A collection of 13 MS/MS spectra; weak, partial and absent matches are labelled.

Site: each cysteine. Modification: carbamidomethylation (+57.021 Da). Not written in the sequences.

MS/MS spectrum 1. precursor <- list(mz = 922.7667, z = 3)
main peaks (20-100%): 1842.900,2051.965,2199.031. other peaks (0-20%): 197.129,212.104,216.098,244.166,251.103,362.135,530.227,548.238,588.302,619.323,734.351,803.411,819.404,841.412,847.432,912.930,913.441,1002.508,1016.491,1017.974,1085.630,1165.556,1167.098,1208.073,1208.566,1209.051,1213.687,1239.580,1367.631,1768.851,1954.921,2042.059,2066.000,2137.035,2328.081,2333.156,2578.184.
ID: SVYSEFPADSASLSSSLESSRPMSSR selected as M+2 (90%)
Calculated monoisotopic mass: 2763.2658 Da; Cleavages seen: 9 of 25; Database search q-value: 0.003; Protein: Uncharacterized protein isoform X1 (LOC100330805, A0AC58JX08)
Peak labels: 251.103 internal-YS; 548.238 b5-18; 841.412 y16^2; 1017.974 y20-17^2; 1208.073 y23^2; 1208.566 b23^2; 1768.851 y17; 1954.921 y19; 2051.965 y20; 2199.031 y21; 2328.081 y22; 2578.184 y24

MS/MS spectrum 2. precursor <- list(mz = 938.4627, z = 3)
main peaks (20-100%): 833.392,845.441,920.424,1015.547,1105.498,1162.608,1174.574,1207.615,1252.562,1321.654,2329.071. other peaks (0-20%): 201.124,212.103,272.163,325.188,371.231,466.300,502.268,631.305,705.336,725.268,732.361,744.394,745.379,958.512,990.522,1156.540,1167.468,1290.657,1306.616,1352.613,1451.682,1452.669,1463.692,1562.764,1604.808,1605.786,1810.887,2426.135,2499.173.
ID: VTIGLPAGSHCN(deam)GAWQFGITIETPER selected as M+1 (90%)
Calculated monoisotopic mass: 2811.3650 Da; Cleavages seen: 13 of 25; Protein: Uncharacterized protein LOC436988 (zgc:92360, Q6DG41)
Peak labels: 201.124 b2; 272.163 internal-TIG; 371.231 b4; 466.300 b5-18; 502.268 y4; 631.305 y5; 744.394 y6; 845.441 y7; 958.512 y8; 1015.547 y9; 1156.540 y21-17^2; 1162.608 y10; 1290.657 y11; 1306.616 y24^2; 1604.808 y14; 2329.071 y21; 2499.173 y23

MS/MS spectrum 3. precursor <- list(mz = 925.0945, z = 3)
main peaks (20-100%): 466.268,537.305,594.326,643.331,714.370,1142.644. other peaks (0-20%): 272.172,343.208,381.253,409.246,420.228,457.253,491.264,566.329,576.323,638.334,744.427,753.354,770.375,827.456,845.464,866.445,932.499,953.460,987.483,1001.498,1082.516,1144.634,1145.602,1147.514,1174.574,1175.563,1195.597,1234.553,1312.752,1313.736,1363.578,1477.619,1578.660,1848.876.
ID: PGPPAAFDISEITNESCCLAWNAPR (99%)
Calculated monoisotopic mass: 2772.2636 Da; Cleavages seen: 19 of 24; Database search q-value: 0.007; Protein: Titin isoform X1 (ttn.1, A0AC58GHJ4)
Peak labels: 272.172 y2; 343.208 y3; 420.228 b5; 457.253 y4; 491.264 b6; 638.334 b7; 643.331 y5; 714.370 y6; 753.354 b8; 827.456 y7; 866.445 b9; 953.460 b10; 987.483 y8; 1082.516 b11; 1147.514 y9; 1195.597 b12; 1234.553 y10; 1363.578 y11; 1477.619 y12; 1578.660 y13

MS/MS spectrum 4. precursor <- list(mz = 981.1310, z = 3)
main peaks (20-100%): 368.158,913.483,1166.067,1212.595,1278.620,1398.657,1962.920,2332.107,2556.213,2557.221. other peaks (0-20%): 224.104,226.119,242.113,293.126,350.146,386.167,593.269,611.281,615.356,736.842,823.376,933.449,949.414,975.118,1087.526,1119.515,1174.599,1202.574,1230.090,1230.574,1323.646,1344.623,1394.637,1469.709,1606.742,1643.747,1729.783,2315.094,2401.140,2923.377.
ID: GPSGSPGAP(ox)GAQGLQGHAGEP(ox)GEP(ox)GQAGAIGAR (30%)
Peak labels: 224.104 b3-18; 226.119 internal-PGA; 242.113 b3; 368.158 b5-18; 386.167 b5; 593.269 b8-18; 611.281 b8; 615.356 y7; 736.842 b17^2; 913.483 y10; 975.118 prec-18^3; 1166.067 y25^2; 1212.595 y13; 1230.090 y27^2; 1398.657 y15; 1469.709 y16; 1606.742 y17; 1729.783 b20; 2556.213 y28; 2557.221 y28+i

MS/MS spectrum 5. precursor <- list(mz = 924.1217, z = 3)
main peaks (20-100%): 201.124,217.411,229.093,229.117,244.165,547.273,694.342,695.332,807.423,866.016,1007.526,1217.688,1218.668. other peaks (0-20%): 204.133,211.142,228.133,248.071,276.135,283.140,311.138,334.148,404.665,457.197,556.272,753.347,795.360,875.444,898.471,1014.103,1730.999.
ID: NNIDVFYFSCQYPLSLLFVEDGK selected as M+2 (90%)
Calculated monoisotopic mass: 2767.3204 Da; Cleavages seen: 9 of 22; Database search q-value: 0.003; Protein: AP complex subunit beta (ap1b1, A0A8M2BCE3)
Peak labels: 204.133 y2; 229.093 b2; 457.197 b4; 547.273 y5; 556.272 b5; 694.342 y6; 807.423 y7; 1007.526 y9; 1217.688 y11

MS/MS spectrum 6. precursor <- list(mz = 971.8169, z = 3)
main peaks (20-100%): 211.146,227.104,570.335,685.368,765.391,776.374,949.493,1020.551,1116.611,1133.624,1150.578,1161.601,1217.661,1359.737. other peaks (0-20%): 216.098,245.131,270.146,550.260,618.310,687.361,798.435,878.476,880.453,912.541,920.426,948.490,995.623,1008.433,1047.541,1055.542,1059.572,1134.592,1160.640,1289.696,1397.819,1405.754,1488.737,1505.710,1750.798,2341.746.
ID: SPLM(ox)SEFQSQISSNPELAAIFDSIQR selected as M+2 (75%) or SP(ox)LMSEFQSQISSNPELAAIFDSIQR selected as M+2 (10%)
Positional isomers that this scan does not fully resolve.
Peak labels for the leading candidate: 618.310 y5; 765.391 y6; 878.476 y7; 949.493 y8; 1020.551 y9; 1116.611 y10-17; 1133.624 y10; 1359.737 y12

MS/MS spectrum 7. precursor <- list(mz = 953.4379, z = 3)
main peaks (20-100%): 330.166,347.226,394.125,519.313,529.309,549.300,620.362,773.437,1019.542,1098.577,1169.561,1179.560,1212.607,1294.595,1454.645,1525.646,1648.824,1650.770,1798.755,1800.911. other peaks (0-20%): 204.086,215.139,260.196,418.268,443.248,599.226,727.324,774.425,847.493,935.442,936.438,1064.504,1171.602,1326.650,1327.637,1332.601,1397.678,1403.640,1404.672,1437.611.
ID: ITDLKPEDAGEYACDCGDNITTASIK selected as M+1 (99%)
Calculated monoisotopic mass: 2856.2794 Da; Cleavages seen: 15 of 25; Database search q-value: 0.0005; Protein: Obscurin isoform X1 (obscnb, A0AC58ISB4)
Peak labels: 215.139 b2; 260.196 y2; 330.166 b3; 347.226 y3; 418.268 y4; 443.248 b4; 519.313 y5; 599.226 internal-PEDAGE; 620.362 y6; 847.493 y8; 1019.542 y10; 1169.561 b11; 1179.560 y11; 1294.595 y12; 1437.611 y13-17; 1454.645 y13; 1525.646 y14

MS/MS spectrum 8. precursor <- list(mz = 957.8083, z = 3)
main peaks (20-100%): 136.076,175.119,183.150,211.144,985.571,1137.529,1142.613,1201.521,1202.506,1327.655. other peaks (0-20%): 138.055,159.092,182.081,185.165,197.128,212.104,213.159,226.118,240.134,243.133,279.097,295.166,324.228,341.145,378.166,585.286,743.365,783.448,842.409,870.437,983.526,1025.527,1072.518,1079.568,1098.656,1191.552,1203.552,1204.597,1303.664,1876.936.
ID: IVFHPEFLSSTSPLLPM(ox)DYEEFVR selected as M+2 (60%) or VIFHPEFLSSTSPLLPM(ox)DYEEFVR selected as M+2 (20%) or IVFHPEFLSSTSPLLP(ox)MDYEEFVR selected as M+2 (5%)
Peak labels for the leading candidate: 136.076 immonium Y; 175.119 y1; 185.165 a2; 213.159 b2; 324.228 internal-PLL; 842.409 y6; 870.437 b7; 983.526 b8; 1201.521 y9; 1327.655 b12-18

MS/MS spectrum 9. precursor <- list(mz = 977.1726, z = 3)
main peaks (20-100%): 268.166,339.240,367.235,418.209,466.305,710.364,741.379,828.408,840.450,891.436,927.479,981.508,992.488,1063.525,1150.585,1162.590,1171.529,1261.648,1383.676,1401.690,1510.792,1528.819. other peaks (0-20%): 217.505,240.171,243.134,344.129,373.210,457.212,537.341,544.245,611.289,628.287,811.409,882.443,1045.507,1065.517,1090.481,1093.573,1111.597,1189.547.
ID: EMTISPDSTQVLVPGLVVATPYNVHVY (90%)
Calculated monoisotopic mass: 2928.4943 Da; Cleavages seen: 9 of 26; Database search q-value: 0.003; Protein: Fibronectin (fn1b, A2CEW3); Specificity: one end was not made by the enzyme
Peak labels: 268.166 internal-PGL; 344.129 b3-18; 367.235 internal-LVPG; 418.209 y3; 457.212 b4-18; 466.305 internal-PGLVV; 537.341 internal-PGLVVA; 544.245 b5-18; 710.364 internal-PYNVHV; 891.436 y7; 992.488 y8; 1045.507 y9-18; 1063.525 y9; 1090.481 b10; 1162.590 y10; 1171.529 b11-18; 1189.547 b11; 1261.648 y11; 1383.676 b13-18; 1401.690 b13; 1510.792 y14-18; 1528.819 y14

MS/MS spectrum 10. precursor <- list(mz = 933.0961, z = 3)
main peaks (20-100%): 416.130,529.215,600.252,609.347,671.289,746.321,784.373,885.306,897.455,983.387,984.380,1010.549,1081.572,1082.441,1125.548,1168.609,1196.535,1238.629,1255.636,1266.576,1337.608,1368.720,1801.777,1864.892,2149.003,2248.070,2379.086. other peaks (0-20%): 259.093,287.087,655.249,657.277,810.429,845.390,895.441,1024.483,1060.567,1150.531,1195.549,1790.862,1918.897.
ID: LSGCMVTEEGCGFLSSALSSNPSHLR selected as M+1 (99%)
Calculated monoisotopic mass: 2795.2677 Da; Cleavages seen: 14 of 25; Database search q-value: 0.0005
Peak labels: 609.347 y5; 810.429 y7; 895.441 y17^2; 897.455 y8; 1010.549 y9; 1024.483 y19^2; 1081.572 y10; 1168.609 y11; 1238.629 y12-17; 1255.636 y12; 1368.720 y13; 1918.897 y18; 2149.003 y20; 2248.070 y21; 2379.086 y22

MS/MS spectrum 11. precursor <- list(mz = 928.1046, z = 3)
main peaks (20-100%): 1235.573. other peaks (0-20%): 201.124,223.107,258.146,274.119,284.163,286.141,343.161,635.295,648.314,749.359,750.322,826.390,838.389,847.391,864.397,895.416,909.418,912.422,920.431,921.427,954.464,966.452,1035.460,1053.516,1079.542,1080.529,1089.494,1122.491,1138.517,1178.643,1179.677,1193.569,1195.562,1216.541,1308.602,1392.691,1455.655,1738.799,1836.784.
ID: VNEVSNNSVSISWEPPEYTGGCQVK selected as M+2 (80%)
Peak labels: 201.124 internal-SI; 274.119 internal-SW; 343.161 b3; 648.314 y6; 749.359 y7; 912.422 y8; 921.427 prec-18^3; 1138.517 y10; 1235.573 y11

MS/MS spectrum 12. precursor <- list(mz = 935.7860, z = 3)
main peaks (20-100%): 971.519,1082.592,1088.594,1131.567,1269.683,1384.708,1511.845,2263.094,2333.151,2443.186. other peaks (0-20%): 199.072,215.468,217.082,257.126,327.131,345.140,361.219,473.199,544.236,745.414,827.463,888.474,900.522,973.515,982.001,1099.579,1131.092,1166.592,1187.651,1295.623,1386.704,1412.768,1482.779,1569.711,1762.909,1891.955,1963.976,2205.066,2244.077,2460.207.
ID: DTQQAGNQAEAAHVN(deam)GLQPEELSQLR (99%)
Calculated monoisotopic mass: 2804.3325 Da; Cleavages seen: 13 of 25; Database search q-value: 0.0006; Protein: General vesicular transport factor p115 (uso1, Q7ZW40)
Peak labels: 199.072 b2-18; 217.082 b2; 257.126 internal-QQ; 327.131 b3-18; 345.140 b3; 473.199 b4; 544.236 b5; 745.414 y6; 971.519 y8; 982.001 y18^2; 1099.579 y9; 1131.567 y21^2; 1269.683 y11; 1384.708 y12; 1762.909 y16; 1891.955 y17; 2205.066 y20; 2244.077 y21-18; 2333.151 y22; 2443.186 y23-18

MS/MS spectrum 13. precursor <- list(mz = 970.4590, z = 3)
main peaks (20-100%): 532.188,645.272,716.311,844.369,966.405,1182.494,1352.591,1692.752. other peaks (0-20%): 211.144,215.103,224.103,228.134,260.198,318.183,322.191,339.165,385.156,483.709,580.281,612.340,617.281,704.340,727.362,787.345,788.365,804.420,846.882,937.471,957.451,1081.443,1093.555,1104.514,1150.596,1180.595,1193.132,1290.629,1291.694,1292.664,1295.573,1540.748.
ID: CLQ(-nh3)M(ox)LAAGLFLPGSVGITDPCESGNFR (75%)
Peak labels: 211.144 internal-LP; 318.183 internal-GLF; 322.191 y2; 385.156 b3; 483.709 y8^2; 532.188 b4; 580.281 y5; 617.281 a5; 645.272 b5; 716.311 b6; 787.345 b7; 844.369 b8; 846.882 y16^2; 957.451 b9; 966.405 y8; 1081.443 y9; 1104.514 b10; 1180.595 y23-18^2; 1182.494 y10; 1295.573 y11; 1352.591 y12; 1540.748 b15-17; 1692.752 y16

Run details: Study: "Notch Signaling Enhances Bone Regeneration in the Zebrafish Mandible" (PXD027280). Taxonomy: Danio rerio. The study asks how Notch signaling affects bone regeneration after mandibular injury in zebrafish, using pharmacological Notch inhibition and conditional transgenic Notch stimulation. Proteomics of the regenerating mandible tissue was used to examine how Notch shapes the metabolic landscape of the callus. Digestion of the proteins employed trypsin. The peptides were measured on Q Exactive HF. Charge deconvolution was applied to those fragments whose charge was readable.